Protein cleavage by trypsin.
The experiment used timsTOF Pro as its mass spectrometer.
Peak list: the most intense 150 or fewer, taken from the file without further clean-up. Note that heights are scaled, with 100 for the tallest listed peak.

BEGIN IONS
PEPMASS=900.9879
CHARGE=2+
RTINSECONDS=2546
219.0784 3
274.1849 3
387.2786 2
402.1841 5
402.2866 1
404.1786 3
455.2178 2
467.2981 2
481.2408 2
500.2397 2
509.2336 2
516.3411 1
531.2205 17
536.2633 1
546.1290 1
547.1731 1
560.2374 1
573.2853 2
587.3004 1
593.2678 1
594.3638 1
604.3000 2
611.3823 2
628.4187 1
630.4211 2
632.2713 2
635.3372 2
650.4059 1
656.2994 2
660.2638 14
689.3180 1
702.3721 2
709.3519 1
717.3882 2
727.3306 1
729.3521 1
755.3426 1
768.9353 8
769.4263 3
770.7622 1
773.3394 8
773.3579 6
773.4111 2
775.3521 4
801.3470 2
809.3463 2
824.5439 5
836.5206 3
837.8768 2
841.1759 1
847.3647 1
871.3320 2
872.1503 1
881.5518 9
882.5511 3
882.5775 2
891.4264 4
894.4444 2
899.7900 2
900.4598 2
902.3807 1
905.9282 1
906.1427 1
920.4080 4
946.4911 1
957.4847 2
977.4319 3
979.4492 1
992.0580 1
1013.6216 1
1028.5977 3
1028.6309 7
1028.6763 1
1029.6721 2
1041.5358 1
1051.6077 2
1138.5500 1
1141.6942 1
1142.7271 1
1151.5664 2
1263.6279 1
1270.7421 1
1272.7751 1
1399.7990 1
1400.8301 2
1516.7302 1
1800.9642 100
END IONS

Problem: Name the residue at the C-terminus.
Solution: Arginine [R].

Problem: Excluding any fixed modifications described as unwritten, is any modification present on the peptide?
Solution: None to report.

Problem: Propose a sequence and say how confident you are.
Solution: TYHEEIFGPVLQIVR
Confidence: 99%

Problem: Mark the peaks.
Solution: 274.1849 = y2; 387.2786 = y3; 628.4187 = y5; 824.5439 = y7; 881.5518 = y8; 1028.6309 = y9; 1141.6942 = y10; 1270.7421 = y11; 1399.7990 = y12; 768.9353 = y13 2+; 402.1841 = b3; 531.2205 = b4; 660.2638 = b5; 773.3394 = b6; 920.4080 = b7; 977.4319 = b8; 611.3823 = y5-NH3; 755.3426 = b6-H2O; 632.2713 = a5; 1800.9642 = prec; 509.2336 = HEEI internal; 882.5511 = y8 13C